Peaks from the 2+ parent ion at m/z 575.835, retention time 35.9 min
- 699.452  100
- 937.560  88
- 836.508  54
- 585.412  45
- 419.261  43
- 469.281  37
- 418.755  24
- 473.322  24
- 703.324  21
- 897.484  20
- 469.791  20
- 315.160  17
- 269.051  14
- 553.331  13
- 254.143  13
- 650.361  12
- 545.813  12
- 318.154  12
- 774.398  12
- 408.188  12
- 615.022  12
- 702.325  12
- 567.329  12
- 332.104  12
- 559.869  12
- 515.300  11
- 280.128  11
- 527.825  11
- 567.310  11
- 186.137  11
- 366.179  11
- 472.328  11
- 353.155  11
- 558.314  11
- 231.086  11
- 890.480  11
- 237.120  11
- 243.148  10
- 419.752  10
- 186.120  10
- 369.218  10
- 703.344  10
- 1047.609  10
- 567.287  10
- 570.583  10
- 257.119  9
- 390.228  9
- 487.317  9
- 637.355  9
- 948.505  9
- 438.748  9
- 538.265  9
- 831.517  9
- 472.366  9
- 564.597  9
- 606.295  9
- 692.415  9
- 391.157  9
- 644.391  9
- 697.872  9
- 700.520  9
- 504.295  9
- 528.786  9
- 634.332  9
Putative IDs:
1. [Carbamidomethyl]-GVTHNIALLR - possible
Fragment ions:
699.452	y6
937.560	y8
836.508	y7
585.412	y5
469.281	y8^2
418.755	y7^2
315.160	b3
567.329	parent-NH3^2
472.328	y4
353.155	int. THN
186.120	a2

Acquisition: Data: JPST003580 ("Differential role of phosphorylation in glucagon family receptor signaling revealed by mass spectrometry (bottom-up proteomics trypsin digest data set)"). Origin (species): Homo sapiens. Enzyme: trypsin.